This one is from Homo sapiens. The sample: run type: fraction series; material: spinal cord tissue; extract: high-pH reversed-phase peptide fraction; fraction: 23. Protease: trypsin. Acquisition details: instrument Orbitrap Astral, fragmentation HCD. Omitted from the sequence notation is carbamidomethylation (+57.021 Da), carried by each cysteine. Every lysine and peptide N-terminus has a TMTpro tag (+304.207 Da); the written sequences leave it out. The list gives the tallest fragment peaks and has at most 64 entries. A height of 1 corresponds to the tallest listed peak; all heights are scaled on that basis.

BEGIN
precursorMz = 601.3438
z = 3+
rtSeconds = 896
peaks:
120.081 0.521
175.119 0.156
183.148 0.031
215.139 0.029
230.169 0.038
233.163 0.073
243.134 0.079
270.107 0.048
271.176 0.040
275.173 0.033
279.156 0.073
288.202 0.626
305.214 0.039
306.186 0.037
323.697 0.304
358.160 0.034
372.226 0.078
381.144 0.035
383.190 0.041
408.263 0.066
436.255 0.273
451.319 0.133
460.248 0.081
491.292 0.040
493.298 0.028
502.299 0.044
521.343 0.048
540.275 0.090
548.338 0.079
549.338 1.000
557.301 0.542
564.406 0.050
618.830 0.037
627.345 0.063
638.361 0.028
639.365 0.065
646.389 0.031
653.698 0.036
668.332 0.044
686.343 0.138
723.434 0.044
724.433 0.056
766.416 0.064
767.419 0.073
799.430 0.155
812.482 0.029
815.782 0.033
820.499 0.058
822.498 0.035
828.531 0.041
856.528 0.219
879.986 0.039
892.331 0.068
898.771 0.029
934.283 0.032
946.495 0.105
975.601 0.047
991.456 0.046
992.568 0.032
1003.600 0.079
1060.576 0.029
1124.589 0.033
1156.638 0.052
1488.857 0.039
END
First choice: MLPPLFLEPGDLR, probability 0.99
Modifications: only the fixed ones; Calculated mass: 1801.0133 Da; Precursor error: -2.0 ppm; Source protein: Cytochrome c oxidase subunit 2 (MT-CO2, P00403); Protein positions: 122-134; Taxon: Homo sapiens; Observed mass: 1801.010 Da; Stretches of unproven order: P4-L5, G10-D11
Peaks accounted for: imm F 120.081 | y1 175.119 | int. LE-CO 215.139 | int. LE 243.134 | int. PGD 270.107 | y2-NH3 271.176 | y5^2 279.156 | y2 288.202 | cleaved tag 305.214 | int. PGDL 383.190 | a1 408.263 | b1 436.255 | y4 460.248 | a2 521.343 | y5-NH3 540.275 | b2 549.338 | y5 557.301 | y11-NH3^2 618.830 | y11^2 627.345 | b3 646.389 | y6-H2O 668.332 | y6 686.343 | y7 799.430 | a5 828.531 | b5 856.528 | y8 946.495 | a6 975.601 | b6 1003.600 | y10 1156.638